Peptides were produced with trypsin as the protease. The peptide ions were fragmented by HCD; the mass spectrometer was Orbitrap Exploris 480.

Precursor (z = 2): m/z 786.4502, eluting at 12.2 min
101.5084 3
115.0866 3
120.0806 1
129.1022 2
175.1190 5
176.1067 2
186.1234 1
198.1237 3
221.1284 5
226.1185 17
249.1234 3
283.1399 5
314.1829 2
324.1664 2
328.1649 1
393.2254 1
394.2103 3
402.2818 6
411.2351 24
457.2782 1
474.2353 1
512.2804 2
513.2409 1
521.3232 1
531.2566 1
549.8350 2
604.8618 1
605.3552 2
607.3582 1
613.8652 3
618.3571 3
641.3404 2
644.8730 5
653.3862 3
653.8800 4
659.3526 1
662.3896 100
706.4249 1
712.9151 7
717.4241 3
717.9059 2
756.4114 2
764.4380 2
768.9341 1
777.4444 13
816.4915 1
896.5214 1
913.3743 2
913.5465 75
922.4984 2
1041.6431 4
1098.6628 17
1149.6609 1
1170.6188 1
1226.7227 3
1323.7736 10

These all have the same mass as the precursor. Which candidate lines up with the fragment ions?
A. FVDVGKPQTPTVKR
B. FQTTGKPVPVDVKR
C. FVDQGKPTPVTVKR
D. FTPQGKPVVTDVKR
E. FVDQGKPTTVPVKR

Which one? D, FTPQGKPVVTDVKR. The number of matched b and y ions is 4 for A, 4 for B, 4 for C, 22 for D and 4 for E.

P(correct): 99%
Assignments:
- 175.12: y1
- 402.28: y3
- 618.36: y5
- 717.42: y6
- 816.49: y7
- 913.55: y8
- 457.28: y8^2
- 1041.64: y9
- 521.32: y9^2
- 1098.66: y10
- 549.84: y10^2
- 1226.72: y11
- 613.87: y11^2
- 1323.77: y12
- 662.39: y12^2
- 712.92: y13^2
- 249.12: b2
- 474.24: b4
- 531.26: b5
- 659.35: b6
- 756.41: b7
- 1170.62: b11
- 896.52: y8-17
- 604.86: y11-18^2
- 605.36: y11-17^2
- 653.39: y12-18^2
- 653.88: y12-17^2
- 328.16: b3-18
- 513.24: b5-18
- 641.34: b6-18
- 221.13: a2
- 777.44: prec-18^2
- 186.12: internal GK
- 198.12: internal PQ-28
- 226.12: internal PQ
- 283.14: internal PQG
- 314.18: internal QGK
- 411.24: internal PQGK
- 607.36: internal PQGKPV
- 120.08: imm. F